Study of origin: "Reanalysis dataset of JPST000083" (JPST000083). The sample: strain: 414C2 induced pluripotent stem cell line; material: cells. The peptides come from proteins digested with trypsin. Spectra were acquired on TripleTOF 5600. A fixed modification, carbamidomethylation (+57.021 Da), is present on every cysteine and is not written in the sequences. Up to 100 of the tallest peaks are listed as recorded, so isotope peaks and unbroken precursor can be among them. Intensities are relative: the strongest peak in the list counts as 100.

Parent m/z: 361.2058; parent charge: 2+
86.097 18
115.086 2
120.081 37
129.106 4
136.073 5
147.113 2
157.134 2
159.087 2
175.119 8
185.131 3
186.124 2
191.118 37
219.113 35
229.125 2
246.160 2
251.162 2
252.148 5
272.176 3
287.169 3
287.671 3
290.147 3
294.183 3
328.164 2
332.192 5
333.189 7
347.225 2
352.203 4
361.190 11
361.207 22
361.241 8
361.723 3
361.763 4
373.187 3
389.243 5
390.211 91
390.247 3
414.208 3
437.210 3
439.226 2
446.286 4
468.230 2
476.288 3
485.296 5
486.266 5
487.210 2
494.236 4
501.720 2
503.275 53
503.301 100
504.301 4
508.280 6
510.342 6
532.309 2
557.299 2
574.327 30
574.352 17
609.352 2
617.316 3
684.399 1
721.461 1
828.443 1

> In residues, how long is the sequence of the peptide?
Number of residues: 7.

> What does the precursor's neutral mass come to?
Take the m/z, subtract 1.00728, multiply what remains by 2, and you get 720.397 Da.

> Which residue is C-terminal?
R = arginine.

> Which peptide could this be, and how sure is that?
FAIGSAR [0.99]

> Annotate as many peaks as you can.
86.10 (imm L/I); 120.08 (imm F); 175.12 (y1); 191.12 (a2); 219.11 (b2); 229.13 (y2-17); 246.16 (y2); 252.15 (y5(2+)); 287.67 (y6(2+)); 332.19 (b3); 333.19 (y3); 352.20 (prec-18(2+)); 361.21 (prec(2+)); 373.19 (y4-17); 390.21 (y4); 486.27 (y5-17); 503.30 (y5); 504.30 (y5 isotope); 557.30 (y6-17); 574.33 (y6)

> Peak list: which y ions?
y1, y2, y3, y4, y5 and y6.

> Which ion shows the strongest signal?
The signal at m/z 503.301 is annotated y5: the last 5 residues (IGSAR), charge 1+.

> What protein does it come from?
Serine/threonine-protein kinase Chk2 (CHEK2, O96017), residues 256 to 262.